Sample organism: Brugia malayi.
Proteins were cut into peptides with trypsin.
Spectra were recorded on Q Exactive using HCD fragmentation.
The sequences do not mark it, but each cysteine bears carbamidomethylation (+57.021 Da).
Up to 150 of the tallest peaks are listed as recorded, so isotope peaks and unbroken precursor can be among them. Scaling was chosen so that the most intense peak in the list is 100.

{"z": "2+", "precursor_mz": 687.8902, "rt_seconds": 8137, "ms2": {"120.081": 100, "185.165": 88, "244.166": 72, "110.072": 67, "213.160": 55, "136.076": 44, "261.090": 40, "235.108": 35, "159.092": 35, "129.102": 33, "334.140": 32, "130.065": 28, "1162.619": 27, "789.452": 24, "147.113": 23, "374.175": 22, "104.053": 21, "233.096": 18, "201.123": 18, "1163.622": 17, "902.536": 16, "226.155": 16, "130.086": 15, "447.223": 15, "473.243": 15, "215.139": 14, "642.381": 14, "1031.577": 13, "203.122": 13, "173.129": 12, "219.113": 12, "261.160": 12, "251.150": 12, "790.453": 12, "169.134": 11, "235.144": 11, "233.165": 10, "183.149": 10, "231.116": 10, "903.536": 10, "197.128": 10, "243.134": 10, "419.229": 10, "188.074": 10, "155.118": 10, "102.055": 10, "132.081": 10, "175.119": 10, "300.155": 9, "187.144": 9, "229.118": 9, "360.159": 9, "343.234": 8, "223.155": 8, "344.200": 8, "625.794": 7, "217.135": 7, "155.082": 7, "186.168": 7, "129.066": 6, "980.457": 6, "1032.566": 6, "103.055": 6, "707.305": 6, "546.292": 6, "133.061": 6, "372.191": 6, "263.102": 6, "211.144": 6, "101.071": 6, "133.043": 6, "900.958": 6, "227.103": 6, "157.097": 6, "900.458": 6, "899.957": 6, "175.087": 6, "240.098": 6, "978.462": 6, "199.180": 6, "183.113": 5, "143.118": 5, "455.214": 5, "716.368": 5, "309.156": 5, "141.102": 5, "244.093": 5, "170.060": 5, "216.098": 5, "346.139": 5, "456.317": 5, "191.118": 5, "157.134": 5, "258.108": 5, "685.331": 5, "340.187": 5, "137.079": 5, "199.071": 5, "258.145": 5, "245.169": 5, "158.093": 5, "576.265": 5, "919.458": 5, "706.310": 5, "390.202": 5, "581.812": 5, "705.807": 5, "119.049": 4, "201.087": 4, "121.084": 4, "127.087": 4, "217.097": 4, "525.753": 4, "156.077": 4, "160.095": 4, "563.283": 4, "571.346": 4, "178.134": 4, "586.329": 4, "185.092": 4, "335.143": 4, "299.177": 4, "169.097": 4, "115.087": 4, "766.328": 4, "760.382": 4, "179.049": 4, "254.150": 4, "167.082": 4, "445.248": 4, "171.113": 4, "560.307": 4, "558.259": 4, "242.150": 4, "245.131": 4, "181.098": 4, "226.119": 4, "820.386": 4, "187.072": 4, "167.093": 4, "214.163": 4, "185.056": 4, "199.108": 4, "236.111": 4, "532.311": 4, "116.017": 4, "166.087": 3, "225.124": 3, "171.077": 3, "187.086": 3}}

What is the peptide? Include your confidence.
IVMELFADIVPK
Estimated confidence: 0.99

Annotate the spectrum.
imm E (102.06) | imm M (104.05) | imm F (120.08) | imm F M+1 (121.08) | y1-H2O (129.10) | y1-NH3 (130.09) | y1 (147.11) | a2 (185.17) | a2 M+1 (186.17) | b2 (213.16) | b2 M+1 (214.16) | y2-H2O (226.16) | y2 (244.17) | y2 M+1 (245.17) | int ADI (300.16) | int FAD (334.14) | int FAD M+1 (335.14) | y3 (343.23) | b3 (344.20) | int VME (360.16) | int ELF-H2O (372.19) | int MEL (374.18) | int ELF (390.20) | a4 (445.25) | int LFAD (447.22) | y4 (456.32) | b4 (473.24) | y5 (571.35) | y10^2 (581.81) | b5 (586.33) | y6 (642.38) | y7 (789.45) | y7 M+1 (790.45) | y8 (902.54) | y8 M+1 (903.54) | b8 (919.46) | y9 (1031.58) | y10 (1162.62) | y10 M+1 (1163.62)

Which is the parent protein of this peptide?
Peptidyl-prolyl cis-trans isomerase (Q17246), residues 20 to 31 (not unique: other genes encoding it, 1).